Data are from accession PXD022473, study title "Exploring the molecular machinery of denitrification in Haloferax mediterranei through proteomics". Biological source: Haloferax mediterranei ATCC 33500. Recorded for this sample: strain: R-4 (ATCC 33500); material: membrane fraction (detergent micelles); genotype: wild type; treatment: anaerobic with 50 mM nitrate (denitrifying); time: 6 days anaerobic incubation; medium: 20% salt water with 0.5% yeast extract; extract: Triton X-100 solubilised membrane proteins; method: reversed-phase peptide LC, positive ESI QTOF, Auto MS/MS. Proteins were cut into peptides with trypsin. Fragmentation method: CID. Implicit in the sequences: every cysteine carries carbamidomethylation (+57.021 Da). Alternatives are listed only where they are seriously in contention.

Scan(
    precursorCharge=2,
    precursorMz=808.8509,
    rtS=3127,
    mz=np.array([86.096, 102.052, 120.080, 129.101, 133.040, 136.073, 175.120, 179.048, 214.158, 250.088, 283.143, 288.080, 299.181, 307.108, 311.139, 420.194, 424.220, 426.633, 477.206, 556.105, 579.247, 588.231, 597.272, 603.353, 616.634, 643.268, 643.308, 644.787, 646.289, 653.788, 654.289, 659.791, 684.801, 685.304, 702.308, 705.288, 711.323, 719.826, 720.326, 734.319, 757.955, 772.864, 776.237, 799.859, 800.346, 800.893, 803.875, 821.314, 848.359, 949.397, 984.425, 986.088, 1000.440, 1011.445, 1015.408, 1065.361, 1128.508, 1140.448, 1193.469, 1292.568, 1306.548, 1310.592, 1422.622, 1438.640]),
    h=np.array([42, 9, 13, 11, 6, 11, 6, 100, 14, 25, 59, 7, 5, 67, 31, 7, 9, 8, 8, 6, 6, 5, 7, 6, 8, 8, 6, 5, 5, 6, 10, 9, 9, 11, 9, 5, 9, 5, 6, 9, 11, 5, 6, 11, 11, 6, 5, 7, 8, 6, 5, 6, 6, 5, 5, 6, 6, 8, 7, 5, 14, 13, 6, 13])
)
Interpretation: FYIEDKNDDGLGAC - 99%
Precursor mass error: +3.0 ppm
Share of listed intensity explained: 65%
Backbone bonds with an ion: 9 of 13
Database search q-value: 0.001
Source protein: High potential iron-sulfur proteins family profile domain-containing protein (HFX_6278, I3RAZ0)
Location: 93-106
Protein's organism: Haloferax mediterranei
Precursor neutral mass: 1615.687 Da
Termini: one end was not made by the enzyme
Order taken from the database: F1-Y2, E4-D5, N7-D9
Fragment ions: 179.048 = y1, 250.088 = y2, 307.108 = y3, 420.194 = y4, 477.206 = y5, 821.314 = y8, 949.397 = y9, 1193.469 = y11, 1306.548 = y12, 653.788 = y12^2, 311.139 = b2, 424.220 = b3, 1310.592 = b11, 1438.640 = b13, 719.826 = b13^2, 588.231 = y11-H2O^2, 644.787 = y12-H2O^2, 1292.568 = b11-H2O, 711.323 = b13-NH3^2, 283.143 = a2, 799.859 = precursor-H2O^2, 800.346 = precursor-NH3^2, 288.080 = int DDG, 86.096 = imm L/I, 120.080 = imm F, 654.289 = y12^2+i, 720.326 = b13^2+i